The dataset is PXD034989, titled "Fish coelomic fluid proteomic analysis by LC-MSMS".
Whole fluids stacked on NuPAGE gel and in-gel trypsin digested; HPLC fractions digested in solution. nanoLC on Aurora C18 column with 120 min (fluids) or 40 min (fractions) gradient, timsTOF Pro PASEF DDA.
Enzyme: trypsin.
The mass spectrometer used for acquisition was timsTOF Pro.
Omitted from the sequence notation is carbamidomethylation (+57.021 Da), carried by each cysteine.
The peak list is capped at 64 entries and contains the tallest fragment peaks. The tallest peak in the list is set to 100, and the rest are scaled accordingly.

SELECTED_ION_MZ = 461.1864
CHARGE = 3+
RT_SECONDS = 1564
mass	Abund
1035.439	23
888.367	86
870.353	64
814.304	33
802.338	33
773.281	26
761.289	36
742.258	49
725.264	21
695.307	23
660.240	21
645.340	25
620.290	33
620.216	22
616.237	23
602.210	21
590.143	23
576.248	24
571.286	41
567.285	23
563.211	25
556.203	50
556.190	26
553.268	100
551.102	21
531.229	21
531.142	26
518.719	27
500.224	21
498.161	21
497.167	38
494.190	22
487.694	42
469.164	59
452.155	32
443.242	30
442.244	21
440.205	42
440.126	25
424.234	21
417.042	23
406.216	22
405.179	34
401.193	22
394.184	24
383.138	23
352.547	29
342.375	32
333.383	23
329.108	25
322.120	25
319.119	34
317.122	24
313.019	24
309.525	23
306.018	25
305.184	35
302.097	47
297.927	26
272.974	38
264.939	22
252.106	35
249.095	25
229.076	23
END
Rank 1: CWFSDDEHTGK
Estimated probability: 0.99
PTMs: only the fixed ones; Molecular formula: C59H80N16O21S; Monoisotopic mass: 1380.5405 Da; Precursor mass error: -2.2 ppm; Matched intensity: 27%; Backbone bonds with an ion: 5 of 10; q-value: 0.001; Measured neutral mass: 1380.537 Da; Residues whose order the peaks leave open: C1-W2, S4-D6, T9-K11
Peak labels: [(305.184, "y3"), (442.244, "y4"), (571.286, "y5"), (888.367, "y8"), (1035.439, "y9"), (494.190, "b3"), (424.234, "y4-H2O"), (553.268, "y5-H2O"), (870.353, "y8-H2O"), (329.108, "b2-H2O"), (563.211, "b4-H2O"), (319.119, "a2"), (497.167, "int. DDEH")]